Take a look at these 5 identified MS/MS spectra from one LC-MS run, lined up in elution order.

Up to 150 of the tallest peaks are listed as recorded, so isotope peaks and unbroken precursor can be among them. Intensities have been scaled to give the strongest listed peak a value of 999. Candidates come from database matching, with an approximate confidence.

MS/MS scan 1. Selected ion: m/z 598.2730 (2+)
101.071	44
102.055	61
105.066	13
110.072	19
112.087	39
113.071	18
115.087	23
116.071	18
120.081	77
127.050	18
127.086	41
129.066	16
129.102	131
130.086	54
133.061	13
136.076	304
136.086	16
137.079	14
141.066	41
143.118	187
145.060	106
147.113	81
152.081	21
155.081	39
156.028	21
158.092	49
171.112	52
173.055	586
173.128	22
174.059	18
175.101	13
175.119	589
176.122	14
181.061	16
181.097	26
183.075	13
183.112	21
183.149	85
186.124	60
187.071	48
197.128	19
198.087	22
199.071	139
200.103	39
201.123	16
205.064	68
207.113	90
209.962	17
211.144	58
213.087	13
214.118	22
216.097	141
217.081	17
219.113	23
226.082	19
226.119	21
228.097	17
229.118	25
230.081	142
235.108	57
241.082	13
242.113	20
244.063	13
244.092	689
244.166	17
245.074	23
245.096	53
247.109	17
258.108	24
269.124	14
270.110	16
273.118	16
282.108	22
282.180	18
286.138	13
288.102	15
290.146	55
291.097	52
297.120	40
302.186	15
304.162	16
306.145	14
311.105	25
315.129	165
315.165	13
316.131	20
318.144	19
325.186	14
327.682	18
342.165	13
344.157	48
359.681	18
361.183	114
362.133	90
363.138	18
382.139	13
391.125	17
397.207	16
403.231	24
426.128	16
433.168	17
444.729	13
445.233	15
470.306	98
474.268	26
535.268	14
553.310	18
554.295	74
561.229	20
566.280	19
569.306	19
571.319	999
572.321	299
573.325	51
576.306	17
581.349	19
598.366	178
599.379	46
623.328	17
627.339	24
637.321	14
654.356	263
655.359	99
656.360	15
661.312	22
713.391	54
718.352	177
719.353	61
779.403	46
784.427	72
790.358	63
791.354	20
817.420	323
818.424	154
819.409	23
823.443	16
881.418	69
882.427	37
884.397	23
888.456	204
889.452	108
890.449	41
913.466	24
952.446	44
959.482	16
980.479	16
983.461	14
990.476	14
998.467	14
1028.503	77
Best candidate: DGAAYM(ox)PIADR (confidence 0.99)
Modifications: oxidation on M6; Monoisotopic mass: 1194.5339 Da; Taxon: Phaeodactylum tricornutum
Assigned peaks:
175.119: y1
290.146: y2
361.183: y3
474.268: y4
571.319: y5
718.352: y6
359.681: y6++
881.418: y7
952.446: y8
173.055: b2
244.092: b3
315.129: b4
158.092: y1-NH3
273.118: y2-NH3
344.157: y3-NH3
553.310: y5-H2O
554.295: y5-NH3
654.356: y6-CH4SO
327.682: y6-CH4SO++
817.420: y7-CH4SO
888.456: y8-CH4SO
226.082: b3-H2O
297.120: b4-H2O
561.229: b6-CH4SO
145.060: a2
216.097: a3
101.071: int GA-CO
129.066: int GA
183.149: int PI-CO
187.071: int AD
200.103: int GAA
207.113: int AY-CO
211.144: int PI
235.108: int AY
245.096: int M(ox)P
282.180: int PIA
306.145: int AAY
311.105: int YM(ox)
382.139: int AYM(ox)
397.207: int PIAD
112.087: imm. R-NH3
136.076: imm. Y
137.079: imm. Y isotope
174.059: b2 isotope
176.122: y1 isotope
316.131: b4 isotope
572.321: y5 isotope
573.325: y5 2nd isotope
655.359: y6-CH4SO isotope
656.360: y6-CH4SO 2nd isotope
719.353: y6 isotope
818.424: y7-CH4SO isotope
882.427: y7 isotope
889.452: y8-CH4SO isotope
890.449: y8-CH4SO 2nd isotope

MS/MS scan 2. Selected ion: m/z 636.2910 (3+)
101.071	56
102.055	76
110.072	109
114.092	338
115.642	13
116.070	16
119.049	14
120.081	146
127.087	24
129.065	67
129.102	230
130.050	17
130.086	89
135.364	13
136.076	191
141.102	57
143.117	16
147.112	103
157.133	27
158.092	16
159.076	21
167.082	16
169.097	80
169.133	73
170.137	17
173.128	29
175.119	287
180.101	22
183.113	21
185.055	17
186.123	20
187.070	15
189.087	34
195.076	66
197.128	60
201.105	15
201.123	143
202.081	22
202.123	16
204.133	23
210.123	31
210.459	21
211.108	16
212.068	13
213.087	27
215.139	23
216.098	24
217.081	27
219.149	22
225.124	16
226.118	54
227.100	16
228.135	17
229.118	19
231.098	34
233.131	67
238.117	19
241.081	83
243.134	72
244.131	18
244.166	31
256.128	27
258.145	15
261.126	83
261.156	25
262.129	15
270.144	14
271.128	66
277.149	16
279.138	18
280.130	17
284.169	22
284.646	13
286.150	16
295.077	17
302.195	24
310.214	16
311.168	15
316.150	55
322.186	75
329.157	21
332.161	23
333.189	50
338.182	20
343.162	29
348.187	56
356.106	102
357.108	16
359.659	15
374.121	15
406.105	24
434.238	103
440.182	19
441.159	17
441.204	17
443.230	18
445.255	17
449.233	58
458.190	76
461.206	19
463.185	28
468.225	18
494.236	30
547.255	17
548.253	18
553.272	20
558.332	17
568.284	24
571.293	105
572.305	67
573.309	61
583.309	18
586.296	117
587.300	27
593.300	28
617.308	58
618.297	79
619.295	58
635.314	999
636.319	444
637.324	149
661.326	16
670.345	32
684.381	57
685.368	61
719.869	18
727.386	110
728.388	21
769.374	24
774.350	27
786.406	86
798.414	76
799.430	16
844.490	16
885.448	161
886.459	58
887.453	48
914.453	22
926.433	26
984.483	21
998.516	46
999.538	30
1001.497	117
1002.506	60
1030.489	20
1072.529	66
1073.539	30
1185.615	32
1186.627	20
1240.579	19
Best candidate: EEDIQM(ox)M(ox)LSAGVHTGTR (confidence 0.90)
Modifications: oxidation on M6 and oxidation on M7; Monoisotopic mass: 1905.8561 Da; Taxon: Phaeodactylum tricornutum
Assigned peaks:
175.119: y1
333.189: y3
434.238: y4
571.293: y5
286.150: y5++
727.386: y7
798.414: y8
885.448: y9
443.230: y9++
374.121: b3
158.092: y1-NH3
277.149: y5-H2O++
241.081: b2-H2O
356.106: b3-H2O
102.055: a1
231.098: a2
216.098: int SAG
228.135: int AGV
338.182: int VHT
101.071: imm. Q
110.072: imm. H
357.108: b3-H2O isotope
728.388: y7 isotope
886.459: y9 isotope

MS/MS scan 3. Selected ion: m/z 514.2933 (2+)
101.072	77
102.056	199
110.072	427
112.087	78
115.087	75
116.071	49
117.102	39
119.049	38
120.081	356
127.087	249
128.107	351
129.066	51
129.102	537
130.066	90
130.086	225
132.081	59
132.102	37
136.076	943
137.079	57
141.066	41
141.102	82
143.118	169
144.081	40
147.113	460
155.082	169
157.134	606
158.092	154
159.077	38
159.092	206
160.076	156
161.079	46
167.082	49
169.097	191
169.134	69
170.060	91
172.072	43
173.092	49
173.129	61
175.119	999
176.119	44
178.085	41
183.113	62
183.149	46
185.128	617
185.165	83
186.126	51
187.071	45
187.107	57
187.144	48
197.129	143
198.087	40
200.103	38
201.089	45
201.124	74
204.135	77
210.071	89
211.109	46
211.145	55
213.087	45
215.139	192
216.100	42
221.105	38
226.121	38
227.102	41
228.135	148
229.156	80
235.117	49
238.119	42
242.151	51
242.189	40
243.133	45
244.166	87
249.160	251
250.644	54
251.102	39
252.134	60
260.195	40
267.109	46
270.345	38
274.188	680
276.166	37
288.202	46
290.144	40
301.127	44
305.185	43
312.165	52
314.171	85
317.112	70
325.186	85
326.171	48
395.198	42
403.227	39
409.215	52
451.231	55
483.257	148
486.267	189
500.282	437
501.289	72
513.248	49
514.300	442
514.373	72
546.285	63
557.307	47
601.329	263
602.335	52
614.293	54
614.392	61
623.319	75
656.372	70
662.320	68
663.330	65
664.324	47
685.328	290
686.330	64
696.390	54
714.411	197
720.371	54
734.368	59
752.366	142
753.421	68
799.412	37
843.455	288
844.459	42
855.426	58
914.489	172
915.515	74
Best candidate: LAELTPLDR (confidence 0.99)
Modifications: none; Monoisotopic mass: 1026.5710 Da; Taxon: Phaeodactylum tricornutum
Assigned peaks:
175.119: y1
290.144: y2
403.227: y3
500.282: y4
250.644: y4++
601.329: y5
714.411: y6
843.455: y7
914.489: y8
185.128: b2
314.171: b3
158.092: y1-NH3
483.257: y4-NH3
157.134: a2
326.171: int PLD
102.056: imm. E
112.087: imm. R-NH3
501.289: y4 isotope
602.335: y5 isotope
844.459: y7 isotope

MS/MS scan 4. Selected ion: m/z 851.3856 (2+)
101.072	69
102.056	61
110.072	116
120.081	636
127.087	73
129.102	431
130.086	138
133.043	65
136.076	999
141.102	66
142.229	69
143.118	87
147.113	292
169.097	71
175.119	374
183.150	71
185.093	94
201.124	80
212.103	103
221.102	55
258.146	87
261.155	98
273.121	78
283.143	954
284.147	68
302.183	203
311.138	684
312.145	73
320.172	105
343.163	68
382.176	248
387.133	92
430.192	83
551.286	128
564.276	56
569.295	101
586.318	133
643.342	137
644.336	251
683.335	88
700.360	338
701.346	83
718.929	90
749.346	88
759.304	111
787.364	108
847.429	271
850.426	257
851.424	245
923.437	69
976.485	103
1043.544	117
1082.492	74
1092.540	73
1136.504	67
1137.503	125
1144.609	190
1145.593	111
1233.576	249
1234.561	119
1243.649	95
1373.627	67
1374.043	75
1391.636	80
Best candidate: YFASPC(cam)EFGPNGVEK (confidence 0.99)
Modifications: carbamidomethylation on C6; Monoisotopic mass: 1700.7505 Da; Taxon: Phaeodactylum tricornutum
Assigned peaks:
147.113: y1
643.342: y6
700.360: y7
847.429: y8
976.485: y9
1136.504: y10
1233.576: y11
1391.636: y13
311.138: b2
382.176: b3
129.102: y1-H2O
130.086: y1-NH3
258.146: y2-H2O
683.335: y7-NH3
1373.627: y13-H2O
283.143: a2
185.093: int SP
212.103: int PN
387.133: int PC(cam)E
102.056: imm. E
120.081: imm. F
133.043: imm. C(cam)
136.076: imm. Y
284.147: a2 isotope
312.145: b2 isotope

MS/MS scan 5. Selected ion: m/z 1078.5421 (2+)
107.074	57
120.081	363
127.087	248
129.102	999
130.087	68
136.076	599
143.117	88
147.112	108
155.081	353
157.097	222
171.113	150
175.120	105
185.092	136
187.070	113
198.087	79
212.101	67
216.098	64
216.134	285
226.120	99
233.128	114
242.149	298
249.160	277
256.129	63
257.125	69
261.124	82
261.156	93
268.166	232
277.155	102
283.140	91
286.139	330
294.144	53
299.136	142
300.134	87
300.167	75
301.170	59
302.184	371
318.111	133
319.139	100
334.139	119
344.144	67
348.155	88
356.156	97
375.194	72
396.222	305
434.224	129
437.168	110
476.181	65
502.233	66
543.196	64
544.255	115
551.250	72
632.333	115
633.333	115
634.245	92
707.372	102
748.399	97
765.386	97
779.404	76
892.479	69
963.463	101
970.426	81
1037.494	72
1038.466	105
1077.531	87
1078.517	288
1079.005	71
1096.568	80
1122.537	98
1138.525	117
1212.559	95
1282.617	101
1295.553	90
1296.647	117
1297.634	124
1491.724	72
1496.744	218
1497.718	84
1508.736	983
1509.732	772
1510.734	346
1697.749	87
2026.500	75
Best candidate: VGEFSKPEGEFLELGQSFR (confidence 0.90)
Modifications: none; Monoisotopic mass: 2155.0586 Da
Assigned peaks:
175.120: y1
707.372: y6
1096.568: y9
1282.617: y11
1508.736: y13
157.097: b2
286.139: b3
1491.724: y13-NH3
502.233: b5-H2O
129.102: a2
334.139: int GEF
120.081: imm. F
1509.732: y13 isotope
1510.734: y13 2nd isotope

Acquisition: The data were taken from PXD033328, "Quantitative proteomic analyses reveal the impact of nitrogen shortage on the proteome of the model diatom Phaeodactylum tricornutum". The specimen is from Phaeodactylum tricornutum. Proteins were digested with trypsin. Fragmentation by HCD; spectra measured on Q Exactive HF.